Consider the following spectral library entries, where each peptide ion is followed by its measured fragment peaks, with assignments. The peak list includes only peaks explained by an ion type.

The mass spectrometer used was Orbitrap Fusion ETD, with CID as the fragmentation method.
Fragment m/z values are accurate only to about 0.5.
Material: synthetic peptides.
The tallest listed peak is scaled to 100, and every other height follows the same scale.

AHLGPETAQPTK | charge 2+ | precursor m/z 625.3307
192.07 Th / 7 [b2-NH3]
209.05 Th / 38 [b2]
248.12 Th / 2 [y2]
304.13 Th / 9 [b3-H2O]
322.10 Th / 42 [b3]
345.11 Th / 20 [y3]
379.15 Th / 11 [b4]
380.00 Th / 1 [b4 M+1]
436.26 Th / 2 [y8^2]
473.19 Th / 2 [y4]
521.32 Th / 3 [y10^2]
544.24 Th / 3 [y5]
589.93 Th / 20 [y11^2]
605.16 Th / 3 [b6]
616.11 Th / 45 [precursor-H2O^2]
645.29 Th / 5 [y6]
706.30 Th / 2 [b7]
777.26 Th / 4 [b8]
778.17 Th / 1 [b8 M+1]
871.34 Th / 36 [y8]
872.32 Th / 8 [y8 M+1]
905.36 Th / 30 [b9]
906.32 Th / 8 [b9 M+1]
928.37 Th / 100 [y9]
929.31 Th / 24 [y9 M+1]
1041.46 Th / 97 [y10]
1042.44 Th / 27 [y10 M+1]
1103.42 Th / 2 [b11]
Probability correct: 99%